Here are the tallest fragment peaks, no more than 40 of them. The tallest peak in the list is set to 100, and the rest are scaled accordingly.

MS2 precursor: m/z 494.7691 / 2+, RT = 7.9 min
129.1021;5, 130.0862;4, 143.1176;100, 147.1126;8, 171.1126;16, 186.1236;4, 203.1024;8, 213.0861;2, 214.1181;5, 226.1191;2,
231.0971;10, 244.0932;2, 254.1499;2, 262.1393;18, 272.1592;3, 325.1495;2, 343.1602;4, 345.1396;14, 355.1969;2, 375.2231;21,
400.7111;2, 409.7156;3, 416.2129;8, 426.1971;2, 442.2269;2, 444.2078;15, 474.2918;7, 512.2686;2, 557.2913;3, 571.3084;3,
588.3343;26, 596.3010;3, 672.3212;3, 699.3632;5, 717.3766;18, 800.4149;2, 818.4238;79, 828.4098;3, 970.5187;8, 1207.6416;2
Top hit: GITENVLDK (prob. 99%)
Chemical formula: C42H73N11O16; Calculated mass: 987.5237 Da; Explained intensity: 92%; Neutral mass: 987.524 Da; Order not fixed by the main ion series: G1-I2
Assigned peaks:
mz,ion
143.1176,a2
818.4238,y7
588.3343,y5
375.2231,y3
717.3766,y6
262.1393,y2
171.1126,b2
444.2078,int. TENV
345.1396,int. TEN
231.0971,int. TE
203.1024,int. TE-CO
147.1126,y1
474.2918,y4
699.3632,y6-H2O
129.1021,y1-H2O
214.1181,int. NV
186.1236,int. NV-CO
130.0862,y1-NH3
343.1602,int. ENV
596.3010,b6-H2O
409.7156,y7^2
571.3084,y5-NH3
272.1592,b3
442.2269,int. NVLD
400.7111,y7-H2O^2
254.1499,b3-H2O
800.4149,y7-H2O
244.0932,int. EN
325.1495,int. ENV-H2O
213.0861,int. TE-H2O

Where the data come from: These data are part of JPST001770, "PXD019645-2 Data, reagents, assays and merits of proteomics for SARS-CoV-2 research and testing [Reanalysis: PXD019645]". The protein sample was treated with trypsin for digestion. The instrument was Orbitrap Fusion Lumos.